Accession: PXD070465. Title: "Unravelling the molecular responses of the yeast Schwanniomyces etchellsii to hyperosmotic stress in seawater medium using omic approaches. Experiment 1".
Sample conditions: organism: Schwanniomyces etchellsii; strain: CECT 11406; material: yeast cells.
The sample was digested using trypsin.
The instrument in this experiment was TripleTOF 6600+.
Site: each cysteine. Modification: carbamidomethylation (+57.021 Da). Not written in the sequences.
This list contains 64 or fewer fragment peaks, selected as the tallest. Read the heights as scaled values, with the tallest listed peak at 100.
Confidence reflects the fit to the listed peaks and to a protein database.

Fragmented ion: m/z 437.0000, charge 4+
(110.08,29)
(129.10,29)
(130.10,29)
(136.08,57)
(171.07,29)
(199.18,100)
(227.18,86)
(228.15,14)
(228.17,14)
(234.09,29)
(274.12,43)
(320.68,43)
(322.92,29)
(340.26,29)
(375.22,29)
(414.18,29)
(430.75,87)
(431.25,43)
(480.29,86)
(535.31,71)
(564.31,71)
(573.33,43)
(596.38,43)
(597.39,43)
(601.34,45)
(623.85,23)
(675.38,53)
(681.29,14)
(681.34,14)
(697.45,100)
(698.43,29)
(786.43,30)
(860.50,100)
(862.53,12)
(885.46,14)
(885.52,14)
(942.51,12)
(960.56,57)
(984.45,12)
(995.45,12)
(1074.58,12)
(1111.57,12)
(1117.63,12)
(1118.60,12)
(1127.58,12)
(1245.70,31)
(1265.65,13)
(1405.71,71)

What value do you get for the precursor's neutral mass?
1743.971 Da, calculated as (m/z − 1.00728) × 4.

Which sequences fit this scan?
{"LIICTGQVYTALHKK": "99%"}

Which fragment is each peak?
y_1-18 at 129.10, a_2 at 199.18, b_2 at 227.18, internal IC at 274.12, b_3 at 340.26, y_7(2+) at 430.75, y_8(2+) at 480.29, y_9-18(2+) at 535.31, y_10-17(2+) at 564.31, y_5 at 596.38, b_5 at 601.34, b_7 at 786.43, y_7 at 860.50, y_11 at 1245.70, y_12 at 1405.71

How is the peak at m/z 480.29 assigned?
m/z 480.29 is due to y_8(2+), that is, the last 8 residues (VYTALHKK), charge 2+.

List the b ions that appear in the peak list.
b2, b3, b5 and b7.

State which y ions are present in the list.
y5, y7, y8, y11 and y12.

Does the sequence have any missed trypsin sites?
1 missed, following K14.